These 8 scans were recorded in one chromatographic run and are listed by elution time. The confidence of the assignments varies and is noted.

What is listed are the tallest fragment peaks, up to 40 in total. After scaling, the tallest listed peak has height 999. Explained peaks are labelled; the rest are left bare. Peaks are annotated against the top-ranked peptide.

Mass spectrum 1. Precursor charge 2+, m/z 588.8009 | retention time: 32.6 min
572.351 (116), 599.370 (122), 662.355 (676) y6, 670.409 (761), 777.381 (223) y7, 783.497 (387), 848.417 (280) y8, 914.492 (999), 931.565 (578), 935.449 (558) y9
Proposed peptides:
  AGLSADPEAFAK | 90%
Mods: none

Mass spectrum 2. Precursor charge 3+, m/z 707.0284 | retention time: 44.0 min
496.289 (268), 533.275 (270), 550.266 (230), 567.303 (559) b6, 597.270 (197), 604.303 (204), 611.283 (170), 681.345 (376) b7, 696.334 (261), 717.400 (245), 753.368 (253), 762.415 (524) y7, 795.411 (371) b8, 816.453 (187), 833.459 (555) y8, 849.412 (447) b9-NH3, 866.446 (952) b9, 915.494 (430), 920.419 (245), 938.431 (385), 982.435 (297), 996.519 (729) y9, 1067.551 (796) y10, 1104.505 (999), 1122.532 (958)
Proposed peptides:
  IADPVANNAWAYATNFVPGK | 90%
Mods: none

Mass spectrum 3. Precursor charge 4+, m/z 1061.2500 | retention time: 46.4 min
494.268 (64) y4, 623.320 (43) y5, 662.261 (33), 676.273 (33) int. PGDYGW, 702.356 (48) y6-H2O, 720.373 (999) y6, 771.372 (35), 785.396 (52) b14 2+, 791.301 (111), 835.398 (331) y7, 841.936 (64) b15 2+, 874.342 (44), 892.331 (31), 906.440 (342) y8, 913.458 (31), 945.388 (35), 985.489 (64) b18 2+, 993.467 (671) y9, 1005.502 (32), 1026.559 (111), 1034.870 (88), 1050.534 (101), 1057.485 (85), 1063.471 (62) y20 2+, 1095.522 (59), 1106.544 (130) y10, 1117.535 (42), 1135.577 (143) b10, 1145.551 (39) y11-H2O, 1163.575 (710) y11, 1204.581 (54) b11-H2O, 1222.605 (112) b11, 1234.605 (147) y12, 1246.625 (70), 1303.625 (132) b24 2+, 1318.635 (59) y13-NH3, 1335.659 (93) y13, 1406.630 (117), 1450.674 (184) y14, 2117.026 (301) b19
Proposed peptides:
  VK[Carbamidomethyl]YLGPFSGESPSYLTGEFPGDYGWDTAGLSADPETFAR | 30%
  VKYLGPFSGE[Carbamidomethyl]SPSYLTGEFPGDYGWDTAGLSADPETFAR | 5%
These differ only in where the modification sits.

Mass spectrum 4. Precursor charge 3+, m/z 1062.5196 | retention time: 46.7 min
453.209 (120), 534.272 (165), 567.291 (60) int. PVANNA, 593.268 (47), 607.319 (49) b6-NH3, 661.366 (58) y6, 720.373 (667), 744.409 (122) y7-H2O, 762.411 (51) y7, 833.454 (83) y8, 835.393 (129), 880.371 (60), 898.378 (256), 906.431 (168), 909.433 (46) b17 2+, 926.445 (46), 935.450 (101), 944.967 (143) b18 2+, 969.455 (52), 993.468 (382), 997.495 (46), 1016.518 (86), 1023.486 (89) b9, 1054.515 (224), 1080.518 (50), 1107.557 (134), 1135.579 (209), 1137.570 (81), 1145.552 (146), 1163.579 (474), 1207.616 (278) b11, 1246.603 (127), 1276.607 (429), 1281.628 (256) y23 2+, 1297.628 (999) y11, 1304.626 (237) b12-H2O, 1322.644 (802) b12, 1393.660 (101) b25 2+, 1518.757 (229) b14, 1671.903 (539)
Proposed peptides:
  GPIENLFDHLADPVANNAWS[Formyl]YATNFVPGK | 40%

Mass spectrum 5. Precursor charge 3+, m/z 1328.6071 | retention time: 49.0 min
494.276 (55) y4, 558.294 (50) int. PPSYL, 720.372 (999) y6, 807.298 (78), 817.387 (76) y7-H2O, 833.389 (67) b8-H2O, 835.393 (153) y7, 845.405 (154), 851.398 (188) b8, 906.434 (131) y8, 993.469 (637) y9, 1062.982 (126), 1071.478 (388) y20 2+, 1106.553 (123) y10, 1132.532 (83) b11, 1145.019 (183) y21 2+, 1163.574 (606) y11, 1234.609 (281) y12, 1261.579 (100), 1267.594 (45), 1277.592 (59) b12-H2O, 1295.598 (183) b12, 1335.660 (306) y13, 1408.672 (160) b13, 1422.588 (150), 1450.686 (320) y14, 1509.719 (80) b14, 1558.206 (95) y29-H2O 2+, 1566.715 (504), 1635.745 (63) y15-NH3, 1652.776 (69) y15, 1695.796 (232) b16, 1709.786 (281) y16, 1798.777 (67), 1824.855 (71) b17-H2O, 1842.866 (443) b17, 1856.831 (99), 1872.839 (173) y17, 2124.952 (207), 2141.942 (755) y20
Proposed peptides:
  YLGPFSGEPPSYLTGEFPGDYGW[Oxidation]DTAGLSADPETFAR | 90%
Mods: oxidation on W23

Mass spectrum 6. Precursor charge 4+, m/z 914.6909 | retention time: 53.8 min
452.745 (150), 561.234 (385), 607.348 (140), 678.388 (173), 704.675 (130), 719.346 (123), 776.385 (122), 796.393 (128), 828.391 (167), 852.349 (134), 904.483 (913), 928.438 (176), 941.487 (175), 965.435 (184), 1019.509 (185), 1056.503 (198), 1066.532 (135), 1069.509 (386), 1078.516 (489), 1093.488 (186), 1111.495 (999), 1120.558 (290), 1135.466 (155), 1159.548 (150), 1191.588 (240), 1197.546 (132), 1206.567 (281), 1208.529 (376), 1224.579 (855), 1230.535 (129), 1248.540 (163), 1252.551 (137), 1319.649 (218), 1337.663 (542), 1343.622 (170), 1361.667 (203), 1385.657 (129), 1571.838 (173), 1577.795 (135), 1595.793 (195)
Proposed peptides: unassigned

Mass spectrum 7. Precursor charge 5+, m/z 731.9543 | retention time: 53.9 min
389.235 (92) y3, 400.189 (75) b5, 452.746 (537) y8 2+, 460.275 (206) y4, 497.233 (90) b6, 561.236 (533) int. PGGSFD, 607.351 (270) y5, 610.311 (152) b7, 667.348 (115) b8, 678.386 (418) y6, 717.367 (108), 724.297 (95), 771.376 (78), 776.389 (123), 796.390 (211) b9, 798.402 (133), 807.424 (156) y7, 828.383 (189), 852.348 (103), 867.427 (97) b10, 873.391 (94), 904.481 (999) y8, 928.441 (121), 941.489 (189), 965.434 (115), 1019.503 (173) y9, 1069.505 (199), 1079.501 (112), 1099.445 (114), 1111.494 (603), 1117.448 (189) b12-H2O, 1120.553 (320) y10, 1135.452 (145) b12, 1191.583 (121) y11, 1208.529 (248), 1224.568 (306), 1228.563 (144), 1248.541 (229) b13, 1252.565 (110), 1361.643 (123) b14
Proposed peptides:
  VAGDGPLGEAEDLLYPGGSFDPLGLATDPEAFAELK with an aluminium ion in place of three protons (+23.958 Da) (unlocalised) | 90%

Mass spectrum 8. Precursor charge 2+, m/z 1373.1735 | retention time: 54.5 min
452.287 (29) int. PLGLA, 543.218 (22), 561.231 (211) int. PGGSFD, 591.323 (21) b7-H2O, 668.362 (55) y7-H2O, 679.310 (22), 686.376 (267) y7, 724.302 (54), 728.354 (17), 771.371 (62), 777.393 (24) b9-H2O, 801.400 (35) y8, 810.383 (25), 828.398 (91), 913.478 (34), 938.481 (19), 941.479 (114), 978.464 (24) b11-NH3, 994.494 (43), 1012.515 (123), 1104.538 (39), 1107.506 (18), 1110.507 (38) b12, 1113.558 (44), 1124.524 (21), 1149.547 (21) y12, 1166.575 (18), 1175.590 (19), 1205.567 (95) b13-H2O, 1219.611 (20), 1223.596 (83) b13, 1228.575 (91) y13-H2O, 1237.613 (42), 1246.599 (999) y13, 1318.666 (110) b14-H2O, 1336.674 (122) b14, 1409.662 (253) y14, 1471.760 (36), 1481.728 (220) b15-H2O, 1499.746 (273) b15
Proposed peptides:
  VAGNGPLGEAEDLLYPGGSFDPLGLATD | 90%
Mods: none

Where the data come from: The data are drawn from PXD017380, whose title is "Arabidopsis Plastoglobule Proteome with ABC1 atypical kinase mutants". The sample was taken from Arabidopsis thaliana. Conditions of this sample: strain: Col-0; time: 2.5 weeks growth; medium: soil, 16 hour photoperiod. Digestion: trypsin. Run on Q Exactive.